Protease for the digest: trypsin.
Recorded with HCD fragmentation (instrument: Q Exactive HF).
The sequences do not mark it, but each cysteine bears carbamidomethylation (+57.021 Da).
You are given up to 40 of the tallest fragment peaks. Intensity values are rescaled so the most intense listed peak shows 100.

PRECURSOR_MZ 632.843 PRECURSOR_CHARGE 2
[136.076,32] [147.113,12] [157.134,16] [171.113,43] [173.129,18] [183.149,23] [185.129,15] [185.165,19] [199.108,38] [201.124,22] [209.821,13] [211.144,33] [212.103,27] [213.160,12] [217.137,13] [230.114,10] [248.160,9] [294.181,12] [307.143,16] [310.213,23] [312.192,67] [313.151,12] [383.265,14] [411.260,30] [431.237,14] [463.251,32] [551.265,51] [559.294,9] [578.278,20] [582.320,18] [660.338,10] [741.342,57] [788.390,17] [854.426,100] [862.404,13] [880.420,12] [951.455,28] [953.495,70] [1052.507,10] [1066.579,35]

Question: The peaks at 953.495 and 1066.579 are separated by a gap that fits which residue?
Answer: The match is leucine or isoleucine (L/I): gap 113.084, residue mass 113.084.

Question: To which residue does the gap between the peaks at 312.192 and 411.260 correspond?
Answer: The step is 99.068; valine (V) has residue mass 99.068 and matches it.

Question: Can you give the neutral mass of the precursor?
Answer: First m/z − 1.00728, then × 2: 1263.671 Da.

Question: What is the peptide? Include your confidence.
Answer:
1. TPLVLYDGGTTK - 0.99

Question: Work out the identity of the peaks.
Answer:
imm Y	136.08
y1	147.11
a2	171.11
int(PL-CO)	183.15
int(LV-CO)	185.17
b2	199.11
int(PL)	211.14
int(LV)	213.16
y2	248.16
b3-H2O	294.18
int(PLV)	310.21
b3	312.19
a4	383.27
b4	411.26
y5	463.25
y6	578.28
y11++	582.32
y7	741.34
y8	854.43
y9	953.50
y10	1066.58

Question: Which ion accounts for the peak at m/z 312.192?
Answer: Ion b3 is the peak at m/z 312.192: the first 3 residues (TPL), charge 1+.

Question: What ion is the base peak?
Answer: Ion: y8. m/z: 854.426. Corresponds to the last 8 residues (LYDGGTTK), charge 1+.

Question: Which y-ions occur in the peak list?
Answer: y1, y2, y5, y6, y7, y8, y9, y10 and y11.